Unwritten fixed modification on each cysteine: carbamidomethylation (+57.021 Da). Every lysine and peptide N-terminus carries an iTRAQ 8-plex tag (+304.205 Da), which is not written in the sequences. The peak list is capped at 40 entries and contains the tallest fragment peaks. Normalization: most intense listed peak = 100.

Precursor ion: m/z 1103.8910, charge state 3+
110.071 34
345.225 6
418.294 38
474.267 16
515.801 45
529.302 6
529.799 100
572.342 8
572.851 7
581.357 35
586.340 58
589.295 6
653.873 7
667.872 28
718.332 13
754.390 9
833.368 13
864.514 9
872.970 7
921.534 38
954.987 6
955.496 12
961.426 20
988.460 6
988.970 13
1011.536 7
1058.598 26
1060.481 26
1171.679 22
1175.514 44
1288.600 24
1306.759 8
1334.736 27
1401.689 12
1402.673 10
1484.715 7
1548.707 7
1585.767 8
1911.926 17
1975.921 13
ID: LYPSVGHLYPAGTTM[Oxidation]LIDVQDEDELGR
Conf.: high
Runners-up: nothing close
Formula: C139[13C]7H229N36[15N]O48S
Theoretical neutral mass: 3308.6542 Da
Error: -0.9 ppm
Explained intensity: 87%
Cleavages seen: 18 of 26
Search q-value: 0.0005
Observed mass: 3308.651 Da
Ion assignments:
110.071 34 immonium H
345.225 6 y3
418.294 38 b1
474.267 16 y4
515.801 45 unassigned
529.302 6 unassigned
529.799 100 b7^2
572.342 8 unassigned
572.851 7 unassigned
581.357 35 b2
586.340 58 b8^2
589.295 6 y5
653.873 7 unassigned
667.872 28 b9^2
718.332 13 y6
754.390 9 unassigned
833.368 13 y7
864.514 9 b5
872.970 7 unassigned
921.534 38 b6
954.987 6 b15^2
955.496 12 b15^2+i
961.426 20 y8
988.460 6 y18^2
988.970 13 y18^2+i
1011.536 7 b16^2
1058.598 26 b7
1060.481 26 y9
1171.679 22 b8
1175.514 44 y10
1288.600 24 y11
1306.759 8 unassigned
1334.736 27 b9
1401.689 12 y12
1402.673 10 unassigned
1484.715 7 y13-64
1548.707 7 y13
1585.767 8 y14-64
1911.926 17 y18-64
1975.921 13 y18

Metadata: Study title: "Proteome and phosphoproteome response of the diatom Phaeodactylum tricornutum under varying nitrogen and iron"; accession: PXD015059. Sample: Phaeodactylum tricornutum. The sample: material: cells. The protease used was trypsin. Measurements were performed with LTQ Orbitrap Velos as the instrument.